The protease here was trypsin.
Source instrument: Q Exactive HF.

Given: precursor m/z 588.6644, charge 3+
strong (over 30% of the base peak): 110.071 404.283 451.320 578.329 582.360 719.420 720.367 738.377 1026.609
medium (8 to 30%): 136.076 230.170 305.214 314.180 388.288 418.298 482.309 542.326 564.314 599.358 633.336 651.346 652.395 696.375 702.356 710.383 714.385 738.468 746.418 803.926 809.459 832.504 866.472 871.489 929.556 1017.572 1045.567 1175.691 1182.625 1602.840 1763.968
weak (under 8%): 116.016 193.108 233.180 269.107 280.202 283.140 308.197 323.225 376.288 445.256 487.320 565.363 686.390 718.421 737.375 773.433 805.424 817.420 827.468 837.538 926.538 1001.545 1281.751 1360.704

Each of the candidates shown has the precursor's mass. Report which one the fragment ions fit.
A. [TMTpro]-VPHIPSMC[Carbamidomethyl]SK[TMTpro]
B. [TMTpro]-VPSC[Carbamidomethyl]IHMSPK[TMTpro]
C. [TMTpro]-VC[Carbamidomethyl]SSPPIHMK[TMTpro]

C
Ion matches (b and y): 3 for A, 3 for B and 13 for C.

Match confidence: near certain, 99%
Peak annotations: 110.071 = imm. H, 269.107 = internal-HM, 305.214 = tag ion, 308.197 = internal-PPI, 376.288 = a1, 404.283 = b1, 445.256 = internal-PPIH, 451.320 = y1, 564.314 = b2, 582.360 = y2, 633.336 = b3-18, 651.346 = b3, 710.383 = a4, 719.420 = y3, 720.367 = b4-18, 738.377 = b4, 817.420 = b5-18, 832.504 = y4, 929.556 = y5, 1017.572 = a7, 1026.609 = y6, 1045.567 = b7, 1182.625 = b8, 1360.704 = y9, 1763.968 = precursor